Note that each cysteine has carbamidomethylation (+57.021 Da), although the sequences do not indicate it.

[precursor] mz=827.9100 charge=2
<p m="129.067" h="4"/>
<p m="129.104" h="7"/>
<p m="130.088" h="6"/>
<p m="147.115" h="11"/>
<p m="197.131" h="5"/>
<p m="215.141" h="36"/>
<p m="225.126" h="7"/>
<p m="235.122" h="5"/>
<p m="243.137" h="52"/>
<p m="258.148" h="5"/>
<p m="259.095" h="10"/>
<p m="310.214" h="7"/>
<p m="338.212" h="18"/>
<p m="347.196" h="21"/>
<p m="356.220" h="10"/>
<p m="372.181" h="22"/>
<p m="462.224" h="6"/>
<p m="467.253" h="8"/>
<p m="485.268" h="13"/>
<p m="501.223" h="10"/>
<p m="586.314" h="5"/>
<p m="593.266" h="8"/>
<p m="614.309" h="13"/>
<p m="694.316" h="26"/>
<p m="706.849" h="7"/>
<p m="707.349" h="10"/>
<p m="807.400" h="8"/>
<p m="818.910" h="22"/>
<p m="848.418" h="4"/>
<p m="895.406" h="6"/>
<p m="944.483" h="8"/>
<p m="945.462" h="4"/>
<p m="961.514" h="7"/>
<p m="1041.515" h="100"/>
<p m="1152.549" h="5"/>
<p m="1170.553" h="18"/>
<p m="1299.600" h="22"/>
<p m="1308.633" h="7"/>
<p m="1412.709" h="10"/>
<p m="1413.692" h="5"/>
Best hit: EIIEEPHITMDAEK
Conf.: 0.99
Monoisotopic mass: 1653.7920 Da
Bond coverage: 10 of 13
From protein: Protein FAM221B (FAM221B, A6H8Z2)
Location: 5-18
Order not fixed by the main ion series: E1-I2, P6-H7, A12-E13
Explained peaks: 129.10 y_1-H2O, 130.09 y_1-NH3, 147.12 y_1, 215.14 a_2, 225.13 b_2-H2O, 235.12 internal-PH, 243.14 b_2, 258.15 y_2-H2O, 259.10 internal-EE, 338.21 b_3-H2O, 347.20 y_3, 356.22 b_3, 372.18 internal-IEE, 462.22 y_4, 467.25 b_4-H2O, 485.27 b_4, 586.31 a_5, 593.27 y_5, 614.31 b_5, 694.32 y_6, 706.85 y_12 2+, 707.35 y_12 2+ 13C, 807.40 y_7, 818.91 parent-H2O 2+, 848.42 b_7, 961.51 b_8, 1041.52 y_9, 1152.55 y_10-H2O, 1170.55 y_10, 1299.60 y_11, 1308.63 b_11

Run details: Sample: Homo sapiens. Fragmentation | HCD.